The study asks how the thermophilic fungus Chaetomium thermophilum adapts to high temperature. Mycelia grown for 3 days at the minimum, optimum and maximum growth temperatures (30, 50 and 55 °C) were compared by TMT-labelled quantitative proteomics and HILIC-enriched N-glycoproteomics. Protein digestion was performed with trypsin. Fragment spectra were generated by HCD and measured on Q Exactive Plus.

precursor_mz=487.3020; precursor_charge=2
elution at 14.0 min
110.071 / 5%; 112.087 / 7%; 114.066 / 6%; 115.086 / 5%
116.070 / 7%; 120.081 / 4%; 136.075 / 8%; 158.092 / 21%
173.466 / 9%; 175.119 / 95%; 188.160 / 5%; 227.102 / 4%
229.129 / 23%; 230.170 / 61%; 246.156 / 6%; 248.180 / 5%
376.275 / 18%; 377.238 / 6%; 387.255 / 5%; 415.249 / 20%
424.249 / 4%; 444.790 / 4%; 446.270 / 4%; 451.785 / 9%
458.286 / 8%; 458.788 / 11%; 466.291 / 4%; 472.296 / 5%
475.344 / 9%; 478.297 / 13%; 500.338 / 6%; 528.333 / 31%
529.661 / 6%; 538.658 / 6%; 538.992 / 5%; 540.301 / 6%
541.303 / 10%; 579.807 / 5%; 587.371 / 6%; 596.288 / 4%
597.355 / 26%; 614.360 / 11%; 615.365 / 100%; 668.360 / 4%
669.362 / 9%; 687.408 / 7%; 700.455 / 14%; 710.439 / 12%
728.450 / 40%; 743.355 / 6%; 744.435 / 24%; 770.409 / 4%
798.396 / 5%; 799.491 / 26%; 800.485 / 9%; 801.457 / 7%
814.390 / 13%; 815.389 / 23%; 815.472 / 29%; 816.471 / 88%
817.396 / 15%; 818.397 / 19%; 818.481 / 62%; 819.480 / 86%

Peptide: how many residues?
8 residues long.

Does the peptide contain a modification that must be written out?
Yes, this peptide has a TMT 6/10/11-plex tag on the N-terminus.

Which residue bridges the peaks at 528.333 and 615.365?
That is a gap of 87.032, so it matches serine (S) (residue mass 87.032).

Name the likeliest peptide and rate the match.
(tmt)-GGALSIAR
Probability correct: 0.99

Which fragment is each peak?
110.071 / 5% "unknown"; 112.087 / 7% "imm(R-NH3)"; 114.066 / 6% "unknown"; 115.086 / 5% "unknown"
116.070 / 7% "unknown"; 120.081 / 4% "unknown"; 136.075 / 8% "unknown"; 158.092 / 21% "y1-NH3"
173.466 / 9% "unknown"; 175.119 / 95% "y1"; 188.160 / 5% "unknown"; 227.102 / 4% "unknown"
229.129 / 23% "y2-NH3"; 230.170 / 61% "intact tag"; 246.156 / 6% "y2"; 248.180 / 5% "unknown"
376.275 / 18% "unknown"; 377.238 / 6% "unknown"; 387.255 / 5% "a3"; 415.249 / 20% "b3"
424.249 / 4% "unknown"; 444.790 / 4% "unknown"; 446.270 / 4% "y4"; 451.785 / 9% "unknown"
458.286 / 8% "unknown"; 458.788 / 11% "unknown"; 466.291 / 4% "unknown"; 472.296 / 5% "unknown"
475.344 / 9% "unknown"; 478.297 / 13% "prec-H2O 2+"; 500.338 / 6% "a4"; 528.333 / 31% "b4"
529.661 / 6% "unknown"; 538.658 / 6% "unknown"; 538.992 / 5% "unknown"; 540.301 / 6% "unknown"
541.303 / 10% "unknown"; 579.807 / 5% "unknown"; 587.371 / 6% "a5"; 596.288 / 4% "unknown"
597.355 / 26% "b5-H2O"; 614.360 / 11% "unknown"; 615.365 / 100% "b5"; 668.360 / 4% "unknown"
669.362 / 9% "unknown"; 687.408 / 7% "y7"; 700.455 / 14% "a6"; 710.439 / 12% "b6-H2O"
728.450 / 40% "b6"; 743.355 / 6% "unknown"; 744.435 / 24% "unknown"; 770.409 / 4% "unknown"
798.396 / 5% "unknown"; 799.491 / 26% "b7"; 800.485 / 9% "unknown"; 801.457 / 7% "unknown"
814.390 / 13% "unknown"; 815.389 / 23% "unknown"; 815.472 / 29% "unknown"; 816.471 / 88% "unknown"
817.396 / 15% "unknown"; 818.397 / 19% "unknown"; 818.481 / 62% "unknown"; 819.480 / 86% "unknown"

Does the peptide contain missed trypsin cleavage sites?
Zero.